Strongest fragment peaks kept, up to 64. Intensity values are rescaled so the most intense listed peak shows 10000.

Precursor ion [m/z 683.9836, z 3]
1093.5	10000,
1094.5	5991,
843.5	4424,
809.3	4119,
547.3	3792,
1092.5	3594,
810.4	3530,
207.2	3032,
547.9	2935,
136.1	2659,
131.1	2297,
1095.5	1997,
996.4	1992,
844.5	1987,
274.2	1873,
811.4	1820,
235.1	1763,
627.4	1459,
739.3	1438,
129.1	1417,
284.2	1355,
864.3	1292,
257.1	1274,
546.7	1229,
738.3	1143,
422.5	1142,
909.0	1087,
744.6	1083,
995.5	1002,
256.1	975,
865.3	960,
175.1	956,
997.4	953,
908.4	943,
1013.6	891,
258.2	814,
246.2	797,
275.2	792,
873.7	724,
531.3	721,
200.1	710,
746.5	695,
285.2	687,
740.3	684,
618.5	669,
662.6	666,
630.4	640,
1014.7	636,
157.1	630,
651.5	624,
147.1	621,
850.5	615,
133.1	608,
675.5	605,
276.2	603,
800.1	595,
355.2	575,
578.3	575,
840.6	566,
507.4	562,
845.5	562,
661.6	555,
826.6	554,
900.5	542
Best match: AYAQEDDEDGLPSKNLER, almost certain, 99%
PTMs: none
Elemental formula: C85H132N24O35
Calculated monoisotopic mass: 2048.9287 Da
Precursor mass error: +0.1 ppm
Matched intensity: 31%
Backbone bonds with an ion: 9 of 17
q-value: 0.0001
Species: Exaiptasia diaphana
Precursor neutral mass: 2048.929 Da
Residues the ladder does not order: A1-Y2, A3-Q4, D6-D9, S13-K14, N15-E17
Peak assignments: 136.1 imm. Y | 157.1 y1-H2O+ | 175.1 y1+ | 207.2 a2+ | 235.1 b2+ | 422.5 y7++ | 507.4 y9++ | 531.3 y4+ | 547.9 b10++ | 744.6 y13++ | 746.5 y6+ | 800.1 y14-H2O++ | 809.3 y14++ | 826.6 y7-NH3+ | 843.5 y7+ | 844.5 y7+ isotope | 908.4 y16++ | 1013.6 y9+ | 1014.7 y9+ isotope

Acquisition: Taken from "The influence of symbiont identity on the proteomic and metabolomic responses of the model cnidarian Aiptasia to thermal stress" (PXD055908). Sample origin: Exaiptasia diaphana. Sample details: material: host tissue fraction (symbionts removed). For digestion, trypsin was used. MS2 spectra: HCD, acquired on Orbitrap Fusion Lumos. MS2 resolution: low (0.5 m/z tolerance).